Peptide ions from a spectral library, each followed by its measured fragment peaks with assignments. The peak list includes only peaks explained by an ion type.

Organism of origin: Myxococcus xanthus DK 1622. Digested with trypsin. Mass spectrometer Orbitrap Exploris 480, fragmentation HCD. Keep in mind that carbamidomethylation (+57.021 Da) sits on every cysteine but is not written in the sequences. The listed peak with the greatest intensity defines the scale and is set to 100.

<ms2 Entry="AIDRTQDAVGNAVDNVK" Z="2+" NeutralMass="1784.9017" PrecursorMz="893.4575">
<peak_list>
  <pt peak_mz="329.145" intensity="8.4" ion="int. VDN"/>
  <pt peak_mz="343.197" intensity="8.1" ion="y3-NH3"/>
  <pt peak_mz="360.224" intensity="69.8" ion="y3"/>
  <pt peak_mz="456.257" intensity="10.6" ion="b4"/>
  <pt peak_mz="458.226" intensity="14.3" ion="y4-NH3"/>
  <pt peak_mz="475.250" intensity="50.2" ion="y4"/>
  <pt peak_mz="557.289" intensity="6.5" ion="y5-NH3"/>
  <pt peak_mz="571.277" intensity="17.8" ion="b11²⁺"/>
  <pt peak_mz="574.317" intensity="26.2" ion="y5"/>
  <pt peak_mz="606.803" intensity="55.7" ion="b12²⁺"/>
  <pt peak_mz="645.357" intensity="16.3" ion="y6"/>
  <pt peak_mz="685.359" intensity="8.9" ion="b6"/>
  <pt peak_mz="713.841" intensity="12.8" ion="b14²⁺"/>
  <pt peak_mz="743.885" intensity="34.2" ion="y14²⁺"/>
  <pt peak_mz="759.387" intensity="8.7" ion="y7"/>
  <pt peak_mz="770.876" intensity="8.8" ion="b15²⁺"/>
  <pt peak_mz="799.386" intensity="9.7" ion="y8-NH3"/>
  <pt peak_mz="800.388" intensity="100.0" ion="b7"/>
  <pt peak_mz="816.426" intensity="39.4" ion="y8"/>
  <pt peak_mz="820.406" intensity="44.8" ion="b16²⁺"/>
  <pt peak_mz="871.443" intensity="36.0" ion="b8"/>
  <pt peak_mz="884.457" intensity="47.7" ion="prec-H2O²⁺"/>
  <pt peak_mz="884.948" intensity="85.2" ion="prec-NH3²⁺"/>
  <pt peak_mz="915.496" intensity="7.7" ion="y9"/>
  <pt peak_mz="970.496" intensity="80.8" ion="b9"/>
  <pt peak_mz="986.527" intensity="64.5" ion="y10"/>
  <pt peak_mz="1027.526" intensity="12.5" ion="b10"/>
  <pt peak_mz="1101.559" intensity="8.7" ion="y11"/>
  <pt peak_mz="1141.564" intensity="22.9" ion="b11"/>
  <pt peak_mz="1212.605" intensity="34.1" ion="b12"/>
  <pt peak_mz="1283.665" intensity="15.2" ion="a13"/>
  <pt peak_mz="1311.669" intensity="51.5" ion="b13"/>
  <pt peak_mz="1426.689" intensity="75.1" ion="b14"/>
  <pt peak_mz="1540.725" intensity="38.5" ion="b15"/>
  <pt peak_mz="1639.822" intensity="31.7" ion="b16"/>
</peak_list>
</ms2>
Estimated confidence: confident

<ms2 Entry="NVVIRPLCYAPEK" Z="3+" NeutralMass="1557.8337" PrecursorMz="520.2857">
<peak_list>
  <pt peak_mz="258.145" intensity="4.2" ion="y2-H2O"/>
  <pt peak_mz="276.155" intensity="5.6" ion="y2"/>
  <pt peak_mz="313.188" intensity="4.5" ion="b3"/>
  <pt peak_mz="355.199" intensity="5.4" ion="y3-H2O"/>
  <pt peak_mz="369.263" intensity="5.0" ion="int. VIR"/>
  <pt peak_mz="373.209" intensity="42.1" ion="y3"/>
  <pt peak_mz="444.245" intensity="6.9" ion="y4"/>
  <pt peak_mz="514.277" intensity="3.5" ion="prec-H2O³⁺"/>
  <pt peak_mz="567.293" intensity="13.1" ion="y9²⁺"/>
  <pt peak_mz="607.317" intensity="4.0" ion="y5"/>
  <pt peak_mz="623.835" intensity="50.6" ion="y10²⁺"/>
  <pt peak_mz="673.375" intensity="100.0" ion="y11²⁺"/>
  <pt peak_mz="722.909" intensity="3.0" ion="y12²⁺"/>
  <pt peak_mz="977.472" intensity="5.3" ion="y8"/>
</peak_list>
</ms2>
Estimated confidence: confident